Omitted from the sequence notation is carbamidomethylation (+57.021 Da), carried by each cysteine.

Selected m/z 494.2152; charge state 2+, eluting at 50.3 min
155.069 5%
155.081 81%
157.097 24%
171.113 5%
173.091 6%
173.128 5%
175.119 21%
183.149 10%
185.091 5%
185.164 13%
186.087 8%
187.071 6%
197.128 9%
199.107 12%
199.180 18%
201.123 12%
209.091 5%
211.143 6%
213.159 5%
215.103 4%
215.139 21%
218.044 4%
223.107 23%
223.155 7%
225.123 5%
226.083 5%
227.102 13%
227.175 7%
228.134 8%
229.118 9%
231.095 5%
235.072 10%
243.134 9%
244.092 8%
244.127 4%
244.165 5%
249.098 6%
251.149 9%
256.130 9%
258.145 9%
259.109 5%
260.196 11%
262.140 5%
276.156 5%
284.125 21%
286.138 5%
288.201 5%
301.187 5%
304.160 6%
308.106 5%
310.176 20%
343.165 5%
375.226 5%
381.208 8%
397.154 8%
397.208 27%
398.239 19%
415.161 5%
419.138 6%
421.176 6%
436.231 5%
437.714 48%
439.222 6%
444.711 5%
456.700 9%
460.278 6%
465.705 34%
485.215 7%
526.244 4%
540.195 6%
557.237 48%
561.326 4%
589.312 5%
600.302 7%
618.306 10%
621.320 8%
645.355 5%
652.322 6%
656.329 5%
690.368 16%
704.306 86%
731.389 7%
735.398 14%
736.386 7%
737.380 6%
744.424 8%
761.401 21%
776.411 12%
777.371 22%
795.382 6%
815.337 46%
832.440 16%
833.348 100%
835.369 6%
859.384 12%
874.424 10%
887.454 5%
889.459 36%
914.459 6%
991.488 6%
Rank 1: GPEFCSYK
Chance of being right: 0.99
Modifications: only the fixed ones
Molecular formula: C44H62N10O14S
Theoretical neutral mass: 986.4168 Da
Mass error: -0.9 ppm
Explained intensity: 38%
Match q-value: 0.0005
Protein: Phosphomethylpyrimidine synthase (thiC, O67259)
Observed mass: 986.416 Da
Residues the ladder does not order: Y7-K8
Assignments: 155.08 is b2, 256.13 is a3, 284.13 is b3, 310.18 is y2, 397.21 is y3, 456.70 is y7-H2O++, 465.71 is y7++, 485.22 is p-H2O++, 557.24 is y4, 704.31 is y5, 815.34 is y6-H2O, 833.35 is y6

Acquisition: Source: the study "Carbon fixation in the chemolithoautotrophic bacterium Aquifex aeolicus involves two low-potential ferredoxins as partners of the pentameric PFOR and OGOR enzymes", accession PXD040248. In terms of species, the sample is from Aquifex aeolicus. Cells lysed, total soluble and membrane proteins solubilised in 5% SDS, trypsin digested on S-Trap micro columns; nano-LC C18 (EASY-spray) on Q Exactive Plus, top-10 data-dependent acquisition, Proteome Discoverer/Sequest search. Protease: trypsin. Dissociation method: HCD.